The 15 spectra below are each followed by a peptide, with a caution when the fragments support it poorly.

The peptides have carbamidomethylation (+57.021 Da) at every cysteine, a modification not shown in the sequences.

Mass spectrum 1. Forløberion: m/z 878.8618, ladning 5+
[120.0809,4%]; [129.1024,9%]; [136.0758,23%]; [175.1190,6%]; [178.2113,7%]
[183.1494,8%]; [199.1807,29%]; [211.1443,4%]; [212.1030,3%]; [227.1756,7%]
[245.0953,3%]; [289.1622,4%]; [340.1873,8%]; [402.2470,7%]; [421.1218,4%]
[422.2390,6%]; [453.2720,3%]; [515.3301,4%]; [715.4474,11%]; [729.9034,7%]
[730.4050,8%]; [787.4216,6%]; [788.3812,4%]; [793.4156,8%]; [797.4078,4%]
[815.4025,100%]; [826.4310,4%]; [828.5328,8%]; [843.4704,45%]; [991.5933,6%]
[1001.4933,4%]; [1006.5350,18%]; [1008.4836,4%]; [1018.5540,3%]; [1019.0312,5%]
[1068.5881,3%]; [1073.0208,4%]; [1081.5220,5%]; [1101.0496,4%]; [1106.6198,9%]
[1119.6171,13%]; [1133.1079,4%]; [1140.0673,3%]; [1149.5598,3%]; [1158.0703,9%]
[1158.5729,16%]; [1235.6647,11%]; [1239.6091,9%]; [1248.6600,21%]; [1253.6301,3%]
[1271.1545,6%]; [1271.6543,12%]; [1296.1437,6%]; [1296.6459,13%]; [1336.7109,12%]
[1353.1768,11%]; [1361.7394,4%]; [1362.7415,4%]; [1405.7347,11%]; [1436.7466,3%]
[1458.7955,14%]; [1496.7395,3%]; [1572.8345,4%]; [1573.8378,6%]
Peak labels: no ion series assigned
Sequence: unknown

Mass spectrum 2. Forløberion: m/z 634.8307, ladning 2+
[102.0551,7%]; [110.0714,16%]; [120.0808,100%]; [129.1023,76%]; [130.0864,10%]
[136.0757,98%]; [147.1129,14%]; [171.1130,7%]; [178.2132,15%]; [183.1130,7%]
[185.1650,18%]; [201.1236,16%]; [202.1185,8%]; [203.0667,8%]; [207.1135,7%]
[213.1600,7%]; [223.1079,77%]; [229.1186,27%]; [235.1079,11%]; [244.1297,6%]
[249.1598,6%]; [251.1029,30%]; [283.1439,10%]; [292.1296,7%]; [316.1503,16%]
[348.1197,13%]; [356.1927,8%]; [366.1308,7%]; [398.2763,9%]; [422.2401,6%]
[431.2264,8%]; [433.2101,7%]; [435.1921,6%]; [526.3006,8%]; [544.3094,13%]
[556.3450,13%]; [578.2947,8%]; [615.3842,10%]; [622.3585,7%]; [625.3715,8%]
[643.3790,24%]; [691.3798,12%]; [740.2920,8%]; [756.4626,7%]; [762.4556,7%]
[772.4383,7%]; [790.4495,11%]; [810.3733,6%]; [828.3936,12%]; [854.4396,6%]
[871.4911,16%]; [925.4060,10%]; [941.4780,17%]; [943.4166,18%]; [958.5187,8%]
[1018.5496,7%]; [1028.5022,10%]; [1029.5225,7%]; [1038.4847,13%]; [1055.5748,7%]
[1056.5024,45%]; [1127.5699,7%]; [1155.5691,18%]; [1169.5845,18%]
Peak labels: 366.1308 y3, 1155.5691 y10, 578.2947 y10++, 229.1186 b2, 316.1503 b3, 643.3790 b6, 790.4495 b7, 348.1197 y3-H2O, 625.3715 b6-H2O, 772.4383 b7-H2O, 201.1236 a2, 615.3842 a6, 762.4556 a7, 120.0808 imm(F)
Sequence: LN(deam)SKAKFLTMN(deam)
Estimated probability: 0.99
Molecular formula: C56H93N13O18S | Error: -1.1 ppm | Matched intensity: 26% | Cleavages seen: 6 of 10

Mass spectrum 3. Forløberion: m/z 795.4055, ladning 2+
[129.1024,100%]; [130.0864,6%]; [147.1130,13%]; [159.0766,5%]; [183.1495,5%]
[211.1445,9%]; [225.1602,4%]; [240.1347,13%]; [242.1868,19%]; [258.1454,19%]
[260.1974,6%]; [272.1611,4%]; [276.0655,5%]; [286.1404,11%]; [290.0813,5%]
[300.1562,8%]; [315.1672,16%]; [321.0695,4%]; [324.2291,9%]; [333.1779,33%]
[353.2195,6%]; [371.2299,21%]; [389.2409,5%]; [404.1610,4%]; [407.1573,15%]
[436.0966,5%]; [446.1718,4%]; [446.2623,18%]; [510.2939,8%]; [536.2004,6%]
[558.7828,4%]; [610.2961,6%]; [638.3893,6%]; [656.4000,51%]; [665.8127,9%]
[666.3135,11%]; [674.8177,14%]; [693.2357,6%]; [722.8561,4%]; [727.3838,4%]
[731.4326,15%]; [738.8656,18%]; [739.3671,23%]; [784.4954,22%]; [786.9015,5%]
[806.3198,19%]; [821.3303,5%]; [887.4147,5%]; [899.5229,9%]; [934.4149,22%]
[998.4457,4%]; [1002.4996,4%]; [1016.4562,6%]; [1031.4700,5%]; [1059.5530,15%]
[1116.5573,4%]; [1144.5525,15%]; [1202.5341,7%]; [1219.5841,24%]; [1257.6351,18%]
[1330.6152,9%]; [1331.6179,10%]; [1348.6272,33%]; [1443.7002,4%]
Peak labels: no ion series assigned
Sequence: no confident match

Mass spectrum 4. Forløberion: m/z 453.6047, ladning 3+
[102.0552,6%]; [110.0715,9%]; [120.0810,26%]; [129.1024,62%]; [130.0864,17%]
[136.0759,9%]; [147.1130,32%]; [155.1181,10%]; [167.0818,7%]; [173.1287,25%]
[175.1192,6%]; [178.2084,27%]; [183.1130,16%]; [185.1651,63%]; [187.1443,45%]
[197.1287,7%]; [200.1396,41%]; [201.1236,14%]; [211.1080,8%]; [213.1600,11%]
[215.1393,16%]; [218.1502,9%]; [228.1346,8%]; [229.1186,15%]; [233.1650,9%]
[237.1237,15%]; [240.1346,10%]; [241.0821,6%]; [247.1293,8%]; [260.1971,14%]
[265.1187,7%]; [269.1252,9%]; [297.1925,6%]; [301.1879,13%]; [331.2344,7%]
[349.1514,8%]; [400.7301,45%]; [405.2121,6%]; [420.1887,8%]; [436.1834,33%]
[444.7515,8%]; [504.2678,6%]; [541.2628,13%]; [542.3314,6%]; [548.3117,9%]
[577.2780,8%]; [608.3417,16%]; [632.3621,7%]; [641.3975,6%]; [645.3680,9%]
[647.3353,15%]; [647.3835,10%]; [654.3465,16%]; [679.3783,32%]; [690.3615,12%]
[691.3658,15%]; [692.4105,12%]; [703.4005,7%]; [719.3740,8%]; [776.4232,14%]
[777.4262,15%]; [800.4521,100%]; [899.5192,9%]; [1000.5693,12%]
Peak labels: no ion series assigned
Sequence: unassigned

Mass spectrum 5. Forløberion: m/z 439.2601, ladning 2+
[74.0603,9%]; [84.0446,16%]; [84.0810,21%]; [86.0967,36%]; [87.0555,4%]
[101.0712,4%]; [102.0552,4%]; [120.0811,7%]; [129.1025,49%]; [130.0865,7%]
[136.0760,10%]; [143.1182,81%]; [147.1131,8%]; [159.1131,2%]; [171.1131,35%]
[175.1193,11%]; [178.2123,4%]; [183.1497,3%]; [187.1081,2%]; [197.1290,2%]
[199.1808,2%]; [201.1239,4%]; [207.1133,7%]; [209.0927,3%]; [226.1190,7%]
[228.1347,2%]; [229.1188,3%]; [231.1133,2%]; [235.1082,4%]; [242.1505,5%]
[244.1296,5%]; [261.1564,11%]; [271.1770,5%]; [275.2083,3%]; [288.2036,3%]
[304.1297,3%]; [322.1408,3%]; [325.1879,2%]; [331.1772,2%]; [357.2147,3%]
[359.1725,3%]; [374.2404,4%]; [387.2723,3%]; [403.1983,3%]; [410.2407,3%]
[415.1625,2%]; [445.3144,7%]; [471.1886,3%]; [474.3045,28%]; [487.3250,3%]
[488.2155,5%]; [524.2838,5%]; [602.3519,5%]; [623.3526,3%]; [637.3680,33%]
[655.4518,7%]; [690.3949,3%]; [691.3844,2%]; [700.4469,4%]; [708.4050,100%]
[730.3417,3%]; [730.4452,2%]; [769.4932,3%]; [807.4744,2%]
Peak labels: no ion series assigned
Sequence: no peptide assigned

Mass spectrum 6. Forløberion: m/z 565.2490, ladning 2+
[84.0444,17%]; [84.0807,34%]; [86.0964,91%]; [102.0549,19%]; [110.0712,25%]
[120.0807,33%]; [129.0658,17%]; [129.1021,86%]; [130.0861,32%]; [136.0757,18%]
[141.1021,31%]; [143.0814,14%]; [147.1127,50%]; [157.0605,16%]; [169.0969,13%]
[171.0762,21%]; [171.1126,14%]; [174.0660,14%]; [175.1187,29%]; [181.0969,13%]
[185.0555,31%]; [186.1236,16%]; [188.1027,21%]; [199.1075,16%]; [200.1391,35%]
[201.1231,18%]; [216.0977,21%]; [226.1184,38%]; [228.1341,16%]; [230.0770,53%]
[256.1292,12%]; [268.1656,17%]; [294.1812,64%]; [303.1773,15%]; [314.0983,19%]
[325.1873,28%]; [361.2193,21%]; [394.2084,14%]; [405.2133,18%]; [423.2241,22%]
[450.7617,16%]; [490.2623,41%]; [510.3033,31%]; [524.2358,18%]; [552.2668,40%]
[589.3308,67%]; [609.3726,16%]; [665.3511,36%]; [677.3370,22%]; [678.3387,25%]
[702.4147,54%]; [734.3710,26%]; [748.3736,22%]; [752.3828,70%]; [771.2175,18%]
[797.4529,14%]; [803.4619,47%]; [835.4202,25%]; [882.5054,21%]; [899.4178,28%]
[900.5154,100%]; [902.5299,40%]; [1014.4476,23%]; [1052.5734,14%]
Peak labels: 147.1127 y1, 294.1812 y2, 423.2241 y3, 552.2668 y4, 665.3511 y5, 752.3828 y6, 899.4178 y7, 1014.4476 y8, 230.0770 b2, 129.1021 y1-H2O, 130.0861 y1-NH3, 405.2133 y3-H2O, 734.3710 y6-H2O, 835.4202 y7-CH4SO, 84.0444 imm(E-H2O), 84.0807 imm(K-NH3), 86.0964 imm(L/I), 102.0549 imm(E), 120.0807 imm(F)
Sequence: NN(deam)M(ox)SLEEFK with an M+1 precursor
Estimated probability: 0.75
Close rivals: N(deam)NM(ox)SLEEFK with an M+1 precursor (confidence 0.20)

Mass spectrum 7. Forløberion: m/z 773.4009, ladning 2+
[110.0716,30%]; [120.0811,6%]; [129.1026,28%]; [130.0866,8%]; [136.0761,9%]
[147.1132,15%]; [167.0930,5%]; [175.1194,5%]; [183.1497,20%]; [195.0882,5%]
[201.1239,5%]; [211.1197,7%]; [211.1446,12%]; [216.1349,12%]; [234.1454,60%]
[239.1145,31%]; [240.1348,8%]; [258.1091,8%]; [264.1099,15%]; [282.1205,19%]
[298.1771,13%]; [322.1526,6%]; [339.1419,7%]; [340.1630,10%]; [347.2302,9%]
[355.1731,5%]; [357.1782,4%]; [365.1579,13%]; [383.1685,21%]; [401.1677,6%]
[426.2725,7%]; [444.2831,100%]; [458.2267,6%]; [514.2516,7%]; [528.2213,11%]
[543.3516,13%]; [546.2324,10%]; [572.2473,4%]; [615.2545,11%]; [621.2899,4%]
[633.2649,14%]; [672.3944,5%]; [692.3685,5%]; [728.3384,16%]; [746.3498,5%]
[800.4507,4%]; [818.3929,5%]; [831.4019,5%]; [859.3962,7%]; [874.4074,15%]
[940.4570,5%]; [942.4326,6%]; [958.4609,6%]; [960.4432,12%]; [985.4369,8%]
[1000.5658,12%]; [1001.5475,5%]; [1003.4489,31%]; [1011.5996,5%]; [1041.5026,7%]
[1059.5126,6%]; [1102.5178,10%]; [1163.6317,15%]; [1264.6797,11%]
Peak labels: 147.1132 y1, 234.1454 y2, 347.2302 y3, 444.2831 y4, 543.3516 y5, 672.3944 y6, 800.4507 y7, 1000.5658 y9, 1163.6317 y10, 1264.6797 y11, 129.1026 y1-H2O, 130.0866 y1-NH3, 216.1349 y2-H2O, 426.2725 y4-H2O, 692.3685 y12-H2O++, 985.4369 b8-NH3, 183.1497 PI-CO internal, 201.1239 SL internal, 211.1197 HT-CO internal, 211.1446 PI internal, 239.1145 HT internal, 258.1091 QE internal, 298.1771 PIS internal, 357.1782 QEV internal, 458.2267 SLQE internal, 110.0716 imm(H), 136.0761 imm(Y)
Sequence: (ac)-THTYSLQEVPISK with an M+1 precursor
Estimated probability: 0.99
Molecular formula: C69H109N17O23 | Matched intensity: 58% | Cleavages seen: 10 of 12

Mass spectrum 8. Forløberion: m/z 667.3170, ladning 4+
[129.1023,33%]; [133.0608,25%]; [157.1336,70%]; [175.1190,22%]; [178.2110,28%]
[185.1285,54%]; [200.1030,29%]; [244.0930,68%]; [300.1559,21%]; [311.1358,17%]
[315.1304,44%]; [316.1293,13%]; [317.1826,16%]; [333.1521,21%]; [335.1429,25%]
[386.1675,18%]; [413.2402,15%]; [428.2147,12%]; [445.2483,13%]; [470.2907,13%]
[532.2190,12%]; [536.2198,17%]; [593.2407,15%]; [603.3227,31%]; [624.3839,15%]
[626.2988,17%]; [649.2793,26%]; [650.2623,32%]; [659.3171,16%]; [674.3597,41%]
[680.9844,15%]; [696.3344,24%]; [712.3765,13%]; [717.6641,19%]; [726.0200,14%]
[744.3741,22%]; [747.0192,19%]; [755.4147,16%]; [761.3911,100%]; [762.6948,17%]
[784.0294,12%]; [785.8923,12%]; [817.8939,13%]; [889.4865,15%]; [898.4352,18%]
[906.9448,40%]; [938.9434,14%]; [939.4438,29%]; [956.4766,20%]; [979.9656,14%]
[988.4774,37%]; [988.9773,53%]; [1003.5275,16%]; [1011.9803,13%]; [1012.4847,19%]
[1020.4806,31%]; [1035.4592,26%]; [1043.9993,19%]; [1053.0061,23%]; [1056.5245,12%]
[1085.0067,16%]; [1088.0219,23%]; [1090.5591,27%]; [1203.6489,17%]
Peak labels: 175.1190 y1, 603.3227 y5, 674.3597 y6, 761.3911 y7, 889.4865 y8, 445.2483 y8++, 1003.5275 y9, 1090.5591 y10, 1203.6489 y11, 744.3741 y13++, 817.8939 y14++, 938.9434 y16++, 626.2988 y16+++, 1020.4806 y17++, 747.0192 y19+++, 185.1285 b2, 300.1559 b3, 428.2147 b4, 717.6641 b19+++, 712.3765 y13-CH4SO++, 785.8923 y14-CH4SO++, 906.9448 y16-CH4SO++, 988.4774 y17-CH4SO++, 157.1336 a2, 315.1304 ADQ internal, 386.1675 ADQA internal, 316.1293 ADQ internal isotope, 939.4438 y16++ isotope, 988.9773 y17-CH4SO++ isotope
Sequence: IADQAQYNQM(ox)HM(ox)LSNKSASQNVR
Estimated probability: 0.99
Molecular formula: C108H176N36O39S2 | Error: +2.0 ppm | Matched intensity: 54% | Cleavages seen: 16 of 22

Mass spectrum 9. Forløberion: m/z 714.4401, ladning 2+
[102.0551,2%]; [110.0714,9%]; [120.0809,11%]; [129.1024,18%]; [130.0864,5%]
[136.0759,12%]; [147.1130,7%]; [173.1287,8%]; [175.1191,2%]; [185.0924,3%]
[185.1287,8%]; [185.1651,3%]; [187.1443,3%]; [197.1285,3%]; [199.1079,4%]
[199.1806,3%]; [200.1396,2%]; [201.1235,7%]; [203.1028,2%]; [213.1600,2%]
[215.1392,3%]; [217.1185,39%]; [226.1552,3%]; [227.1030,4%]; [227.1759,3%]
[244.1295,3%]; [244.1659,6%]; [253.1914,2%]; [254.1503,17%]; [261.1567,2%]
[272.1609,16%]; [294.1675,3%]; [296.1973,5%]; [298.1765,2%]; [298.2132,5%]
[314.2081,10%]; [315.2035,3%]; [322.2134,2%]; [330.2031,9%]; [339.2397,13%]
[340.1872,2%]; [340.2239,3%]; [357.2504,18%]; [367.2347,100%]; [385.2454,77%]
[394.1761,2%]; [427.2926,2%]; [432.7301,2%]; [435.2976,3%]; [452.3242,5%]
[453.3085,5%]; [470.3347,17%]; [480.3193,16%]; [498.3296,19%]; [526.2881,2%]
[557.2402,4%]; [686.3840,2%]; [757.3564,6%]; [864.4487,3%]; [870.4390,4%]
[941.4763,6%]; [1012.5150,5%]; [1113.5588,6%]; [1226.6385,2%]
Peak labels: no ion series assigned
Sequence: unknown

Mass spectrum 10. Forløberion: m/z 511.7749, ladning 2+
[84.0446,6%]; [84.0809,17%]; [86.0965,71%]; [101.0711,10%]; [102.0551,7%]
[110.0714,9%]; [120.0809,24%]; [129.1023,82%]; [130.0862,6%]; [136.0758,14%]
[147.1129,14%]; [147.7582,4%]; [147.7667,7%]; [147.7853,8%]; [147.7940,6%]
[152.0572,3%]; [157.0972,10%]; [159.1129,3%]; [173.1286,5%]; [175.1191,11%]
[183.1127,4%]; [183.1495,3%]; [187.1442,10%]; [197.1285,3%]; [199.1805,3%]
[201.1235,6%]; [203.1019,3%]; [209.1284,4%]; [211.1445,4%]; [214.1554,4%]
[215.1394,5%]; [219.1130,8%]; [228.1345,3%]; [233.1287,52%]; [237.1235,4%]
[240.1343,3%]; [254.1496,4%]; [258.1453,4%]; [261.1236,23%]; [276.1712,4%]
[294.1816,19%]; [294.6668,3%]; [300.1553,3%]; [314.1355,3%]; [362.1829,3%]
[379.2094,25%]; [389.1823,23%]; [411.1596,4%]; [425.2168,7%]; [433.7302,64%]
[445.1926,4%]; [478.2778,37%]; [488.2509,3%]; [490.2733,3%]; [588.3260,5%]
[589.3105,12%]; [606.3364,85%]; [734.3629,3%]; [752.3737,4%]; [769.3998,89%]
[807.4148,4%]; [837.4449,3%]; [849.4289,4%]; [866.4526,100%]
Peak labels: 175.1191 y1, 379.2094 y3, 478.2778 y4, 606.3364 y5, 769.3998 y6, 866.4526 y7, 433.7302 y7++, 362.1829 y3-NH3, 589.3105 y5-NH3, 752.3737 y6-NH3, 849.4289 y7-NH3, 425.2168 y7-NH3++, 129.1023 VG-CO internal, 157.0972 VG internal, 228.1345 QV internal, 233.1287 PY-CO internal, 261.1236 PY internal, 389.1823 PYQ internal, 488.2509 PYQV internal, 84.0446 imm(Q-NH3), 86.0965 imm(L/I), 101.0711 imm(Q), 120.0809 imm(F), 136.0758 imm(Y)
Sequence: (ac)-IPYQVGFR with an M+1 precursor
Estimated probability: 0.90
Molecular formula: C49H72N12O12 | Matched intensity: 77% | Cleavages seen: 6 of 7

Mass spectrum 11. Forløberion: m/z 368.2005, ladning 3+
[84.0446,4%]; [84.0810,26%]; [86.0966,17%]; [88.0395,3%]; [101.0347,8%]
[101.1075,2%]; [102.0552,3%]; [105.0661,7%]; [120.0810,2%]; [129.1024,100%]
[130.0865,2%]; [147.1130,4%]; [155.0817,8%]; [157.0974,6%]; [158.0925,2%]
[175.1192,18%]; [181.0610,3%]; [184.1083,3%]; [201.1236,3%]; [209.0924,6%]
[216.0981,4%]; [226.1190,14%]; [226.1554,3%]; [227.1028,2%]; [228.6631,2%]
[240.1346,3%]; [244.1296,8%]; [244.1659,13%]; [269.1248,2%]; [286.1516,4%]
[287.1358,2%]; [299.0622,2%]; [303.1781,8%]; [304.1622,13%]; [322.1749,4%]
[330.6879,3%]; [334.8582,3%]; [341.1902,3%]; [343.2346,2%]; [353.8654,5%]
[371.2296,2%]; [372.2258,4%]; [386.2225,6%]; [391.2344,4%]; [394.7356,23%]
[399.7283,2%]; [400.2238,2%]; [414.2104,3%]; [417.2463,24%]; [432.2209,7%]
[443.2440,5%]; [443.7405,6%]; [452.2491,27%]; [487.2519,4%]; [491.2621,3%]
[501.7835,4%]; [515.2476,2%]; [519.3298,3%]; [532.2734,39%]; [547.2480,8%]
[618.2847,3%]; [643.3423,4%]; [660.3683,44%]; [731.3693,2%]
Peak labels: 175.1192 y1, 304.1622 y2, 417.2463 y3, 532.2734 y4, 660.3683 y5, 330.6879 y5++, 394.7356 y6++, 452.2491 y7++, 501.7835 y8++, 334.8582 y8+++, 158.0925 y1-NH3, 286.1516 y2-H2O, 287.1358 y2-NH3, 400.2238 y3-NH3, 515.2476 y4-NH3, 643.3423 y5-NH3, 322.1749 y5-NH3++, 386.2225 y6-NH3++, 443.2440 y7-H2O++, 443.7405 y7-NH3++, 244.1296 DK internal, 372.2258 DKK internal, 487.2519 DKKD internal, 84.0446 imm(E-H2O), 84.0810 imm(K-NH3), 86.0966 imm(L/I), 88.0395 imm(D), 101.1075 imm(K), 102.0552 imm(E)
Sequence: (ac)-GVDKKDIER with an M+1 precursor
Estimated probability: 0.99
Molecular formula: C46H80N14O17 | Matched intensity: 55% | Cleavages seen: 8 of 8

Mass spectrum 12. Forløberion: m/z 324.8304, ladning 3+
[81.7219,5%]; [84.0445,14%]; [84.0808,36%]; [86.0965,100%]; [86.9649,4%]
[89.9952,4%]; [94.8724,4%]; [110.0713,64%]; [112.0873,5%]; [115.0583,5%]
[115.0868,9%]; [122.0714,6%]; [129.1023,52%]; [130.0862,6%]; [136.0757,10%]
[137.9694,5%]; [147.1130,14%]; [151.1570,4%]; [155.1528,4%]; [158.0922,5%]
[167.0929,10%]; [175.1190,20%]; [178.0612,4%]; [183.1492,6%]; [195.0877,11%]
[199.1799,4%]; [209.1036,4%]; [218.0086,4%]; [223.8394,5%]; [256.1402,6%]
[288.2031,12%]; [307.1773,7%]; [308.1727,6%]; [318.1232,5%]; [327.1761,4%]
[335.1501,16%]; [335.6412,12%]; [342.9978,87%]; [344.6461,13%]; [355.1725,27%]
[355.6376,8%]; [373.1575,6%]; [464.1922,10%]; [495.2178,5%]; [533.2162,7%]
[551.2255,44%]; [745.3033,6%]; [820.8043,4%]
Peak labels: 175.1190 y1, 335.1501 y2, 464.1922 y3, 551.2255 y4, 344.6461 y5++, 745.3033 y6, 373.1575 y6++, 158.0922 y1-NH3, 318.1232 y2-NH3, 533.2162 y4-H2O, 335.6412 y5-H2O++, 199.1799 a2, 167.0929 GH-CO internal, 195.0877 GH internal, 308.1727 LGH internal, 84.0445 imm(E-H2O), 86.0965 imm(L/I), 110.0713 imm(H), 112.0873 imm(R-NH3)
Sequence: ILGHSECR with an M+1 precursor
Estimated probability: 0.99
Molecular formula: C39H66N14O13S | Matched intensity: 50% | Cleavages seen: 6 of 7

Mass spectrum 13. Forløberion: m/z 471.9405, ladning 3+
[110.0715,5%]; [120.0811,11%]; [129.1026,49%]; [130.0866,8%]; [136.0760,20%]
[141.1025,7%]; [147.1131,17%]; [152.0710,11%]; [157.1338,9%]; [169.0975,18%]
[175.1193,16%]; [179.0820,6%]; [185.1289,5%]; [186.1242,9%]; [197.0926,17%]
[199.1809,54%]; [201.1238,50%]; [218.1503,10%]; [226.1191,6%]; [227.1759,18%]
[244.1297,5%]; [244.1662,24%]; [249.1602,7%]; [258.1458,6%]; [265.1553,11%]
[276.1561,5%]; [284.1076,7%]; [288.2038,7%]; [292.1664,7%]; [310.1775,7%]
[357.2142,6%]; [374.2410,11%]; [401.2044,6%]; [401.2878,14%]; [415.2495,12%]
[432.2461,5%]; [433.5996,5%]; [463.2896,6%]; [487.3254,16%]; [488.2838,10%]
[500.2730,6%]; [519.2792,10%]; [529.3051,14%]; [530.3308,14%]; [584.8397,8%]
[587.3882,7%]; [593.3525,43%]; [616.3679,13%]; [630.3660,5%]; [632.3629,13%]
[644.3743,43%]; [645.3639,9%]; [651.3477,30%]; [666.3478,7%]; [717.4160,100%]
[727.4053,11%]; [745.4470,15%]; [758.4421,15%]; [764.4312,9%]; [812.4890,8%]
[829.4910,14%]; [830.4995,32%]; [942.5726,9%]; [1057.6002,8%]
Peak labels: 147.1131 y1, 645.3639 y6, 829.4910 y8, 415.2495 y8++, 1057.6002 y10, 529.3051 y10++, 593.3525 y11++, 357.2142 b3, 129.1026 y1-H2O, 130.0866 y1-NH3, 584.8397 y11-NH3++, 519.2792 b10-NH3++, 201.1238 a2
Sequence: IN(deam)KIDAISTPGRK
Estimated probability: 0.99
Molecular formula: C61H108N18O20 | Error: +0.7 ppm | Matched intensity: 26% | Cleavages seen: 5 of 12

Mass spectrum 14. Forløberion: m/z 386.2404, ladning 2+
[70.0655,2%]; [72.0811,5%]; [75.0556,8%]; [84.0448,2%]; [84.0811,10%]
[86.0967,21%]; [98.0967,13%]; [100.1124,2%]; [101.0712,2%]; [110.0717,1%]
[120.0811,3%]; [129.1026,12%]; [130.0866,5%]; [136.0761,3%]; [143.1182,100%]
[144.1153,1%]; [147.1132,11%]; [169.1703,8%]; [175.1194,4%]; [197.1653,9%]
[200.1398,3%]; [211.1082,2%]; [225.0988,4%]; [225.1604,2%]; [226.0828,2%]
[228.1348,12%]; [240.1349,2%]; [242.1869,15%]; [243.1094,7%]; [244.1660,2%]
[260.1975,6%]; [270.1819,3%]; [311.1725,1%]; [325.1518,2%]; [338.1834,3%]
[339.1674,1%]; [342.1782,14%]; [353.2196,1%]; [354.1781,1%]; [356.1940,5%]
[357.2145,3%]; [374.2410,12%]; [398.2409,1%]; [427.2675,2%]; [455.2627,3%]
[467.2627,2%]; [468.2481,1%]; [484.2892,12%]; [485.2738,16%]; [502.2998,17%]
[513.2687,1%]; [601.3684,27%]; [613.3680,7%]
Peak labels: 147.1132 y1, 260.1975 y2, 601.3684 y6, 228.1348 b2, 455.2627 b4, 129.1026 y1-H2O, 130.0866 y1-NH3, 242.1869 y2-H2O, 211.1082 b2-NH3, 143.1182 a1, 200.1398 a2, 427.2675 a4, 342.1782 GLNG internal, 398.2409 LNGI internal, 84.0811 imm(K-NH3), 86.0967 imm(L/I)
Sequence: (ac)-KGLNGIK
Estimated probability: 0.98
Molecular formula: C34H62N10O10 | Error: +1.6 ppm | Matched intensity: 59% | Cleavages seen: 5 of 6

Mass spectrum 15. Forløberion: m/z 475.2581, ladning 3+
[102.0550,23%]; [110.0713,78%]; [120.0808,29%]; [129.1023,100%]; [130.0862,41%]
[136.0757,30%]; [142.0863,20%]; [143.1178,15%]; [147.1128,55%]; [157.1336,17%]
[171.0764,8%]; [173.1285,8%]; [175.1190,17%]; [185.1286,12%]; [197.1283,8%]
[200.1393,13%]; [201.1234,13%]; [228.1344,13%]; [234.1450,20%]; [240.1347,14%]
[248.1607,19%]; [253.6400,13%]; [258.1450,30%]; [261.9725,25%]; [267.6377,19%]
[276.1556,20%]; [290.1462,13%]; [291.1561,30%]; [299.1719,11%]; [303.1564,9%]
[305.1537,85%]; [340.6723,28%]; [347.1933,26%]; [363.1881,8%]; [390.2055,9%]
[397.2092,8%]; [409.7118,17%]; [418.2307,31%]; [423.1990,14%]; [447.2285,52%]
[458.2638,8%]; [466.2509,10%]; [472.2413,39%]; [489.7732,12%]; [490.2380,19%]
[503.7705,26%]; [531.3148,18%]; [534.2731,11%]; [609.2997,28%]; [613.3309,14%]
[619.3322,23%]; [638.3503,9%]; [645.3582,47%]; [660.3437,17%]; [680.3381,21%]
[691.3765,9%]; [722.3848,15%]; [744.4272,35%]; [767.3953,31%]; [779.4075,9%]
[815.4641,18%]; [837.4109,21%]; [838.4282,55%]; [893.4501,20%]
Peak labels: no ion series assigned
Sequence: no peptide assigned

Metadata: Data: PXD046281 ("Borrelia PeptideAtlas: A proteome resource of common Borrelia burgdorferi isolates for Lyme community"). Organism of origin: Borreliella burgdorferi. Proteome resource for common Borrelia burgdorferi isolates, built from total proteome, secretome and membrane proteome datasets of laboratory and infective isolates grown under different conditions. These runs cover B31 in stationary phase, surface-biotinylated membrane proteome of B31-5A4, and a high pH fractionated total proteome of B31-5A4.